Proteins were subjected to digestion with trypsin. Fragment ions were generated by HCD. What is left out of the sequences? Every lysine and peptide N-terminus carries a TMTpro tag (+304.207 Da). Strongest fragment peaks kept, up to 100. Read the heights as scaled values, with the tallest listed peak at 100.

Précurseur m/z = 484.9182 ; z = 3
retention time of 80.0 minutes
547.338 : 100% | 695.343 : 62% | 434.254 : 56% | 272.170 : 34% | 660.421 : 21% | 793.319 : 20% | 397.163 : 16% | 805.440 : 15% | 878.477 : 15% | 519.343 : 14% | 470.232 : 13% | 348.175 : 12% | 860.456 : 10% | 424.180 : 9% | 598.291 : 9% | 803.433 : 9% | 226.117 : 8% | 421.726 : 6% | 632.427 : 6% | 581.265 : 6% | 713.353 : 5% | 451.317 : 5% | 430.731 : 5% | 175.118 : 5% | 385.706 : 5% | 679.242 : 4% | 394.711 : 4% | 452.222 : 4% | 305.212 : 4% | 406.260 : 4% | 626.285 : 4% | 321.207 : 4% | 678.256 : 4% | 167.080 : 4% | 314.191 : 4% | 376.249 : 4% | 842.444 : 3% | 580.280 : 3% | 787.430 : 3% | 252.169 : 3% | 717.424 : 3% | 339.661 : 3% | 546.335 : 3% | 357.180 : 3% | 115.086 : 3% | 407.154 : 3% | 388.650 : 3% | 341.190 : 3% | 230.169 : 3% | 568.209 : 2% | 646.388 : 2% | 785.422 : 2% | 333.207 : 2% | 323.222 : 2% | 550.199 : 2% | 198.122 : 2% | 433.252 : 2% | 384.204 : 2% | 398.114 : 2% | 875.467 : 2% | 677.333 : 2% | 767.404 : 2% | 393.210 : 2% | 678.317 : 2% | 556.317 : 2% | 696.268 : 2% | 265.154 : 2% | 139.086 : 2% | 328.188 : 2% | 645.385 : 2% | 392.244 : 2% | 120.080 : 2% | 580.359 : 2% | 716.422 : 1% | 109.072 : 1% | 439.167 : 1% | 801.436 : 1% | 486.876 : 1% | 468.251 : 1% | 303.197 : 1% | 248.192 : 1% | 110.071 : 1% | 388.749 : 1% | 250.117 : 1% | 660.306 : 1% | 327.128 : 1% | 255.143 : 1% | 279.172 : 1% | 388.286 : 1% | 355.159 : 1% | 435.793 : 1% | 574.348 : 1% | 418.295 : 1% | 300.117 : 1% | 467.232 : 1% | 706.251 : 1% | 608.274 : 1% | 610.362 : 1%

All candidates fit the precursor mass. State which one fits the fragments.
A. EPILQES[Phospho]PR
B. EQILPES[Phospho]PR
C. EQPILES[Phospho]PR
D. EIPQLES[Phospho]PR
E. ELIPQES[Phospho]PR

Candidate E.

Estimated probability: 0.99
Assignments: 175.118: y1 | 272.170: y2 | 439.167: y3 | 568.209: y4 | 696.268: y5 | 793.319: y6 | 397.163: y6(2+) | 434.254: b1 | 547.338: b2 | 660.421: b3 | 255.143: y2-17 | 341.190: y3-98 | 470.232: y4-98 | 550.199: y4-18 | 598.291: y5-98 | 678.256: y5-18 | 679.242: y5-17 | 695.343: y6-98 | 348.175: y6-98(2+) | 388.650: y6-17(2+) | 406.260: a1 | 519.343: a2 | 632.427: a3 | 198.122: int(PQ-28) | 226.117: int(PQ) | 355.159: int(PQE) | 305.212: cleaved tag